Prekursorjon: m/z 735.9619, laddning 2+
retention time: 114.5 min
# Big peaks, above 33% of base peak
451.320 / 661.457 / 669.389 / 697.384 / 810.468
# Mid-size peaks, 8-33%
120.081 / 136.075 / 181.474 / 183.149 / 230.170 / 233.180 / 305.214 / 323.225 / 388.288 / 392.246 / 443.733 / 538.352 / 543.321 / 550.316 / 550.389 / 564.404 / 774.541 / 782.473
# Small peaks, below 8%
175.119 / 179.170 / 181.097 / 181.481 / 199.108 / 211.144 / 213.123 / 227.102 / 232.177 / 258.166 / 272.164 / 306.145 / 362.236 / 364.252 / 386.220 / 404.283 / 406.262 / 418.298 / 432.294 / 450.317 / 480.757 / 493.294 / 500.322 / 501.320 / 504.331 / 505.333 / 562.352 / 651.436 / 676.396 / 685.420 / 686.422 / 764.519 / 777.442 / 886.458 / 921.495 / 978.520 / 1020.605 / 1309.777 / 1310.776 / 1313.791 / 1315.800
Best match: (tmtpro)-STGFIPIK(tmtpro)
Match confidence: very strong
Formula: C57[13C]14H117N11[15N]4O17
Mass error: -0.7 ppm
Matched intensity: 64%
Bond coverage: 7 of 7
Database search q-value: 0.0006
Source protein: Microtubule-associated protein 1B (Map1b, P14873)
Protein positions: 1457-1464
Protein's organism: Mus musculus
Observed mass: 1469.909 Da
What each peak is:
ion	m/z
imm F	120.081
IP-CO internal	183.149
IP internal	211.144
cleaved tag	305.214
TGF internal	306.145
a(1)	364.252
b(1)	392.246
y(1)	451.320
b(2)	493.294
b(3)	550.316
y(2)	564.404
y(3)	661.457
a(4)	669.389
b(4)	697.384
y(4)	774.541
a(5)	782.473
b(5)	810.468
b(7)	1020.605

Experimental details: The study covers Homo sapiens and Mus musculus. Sample conditions: run type: fraction series; material: hippocampus; tmt channels: wild type and Crbn knockout mice (4 each); fraction: 7. Proteolytic enzyme: trypsin. Spectra were acquired by HCD fragmentation; the instrument was Orbitrap Eclipse.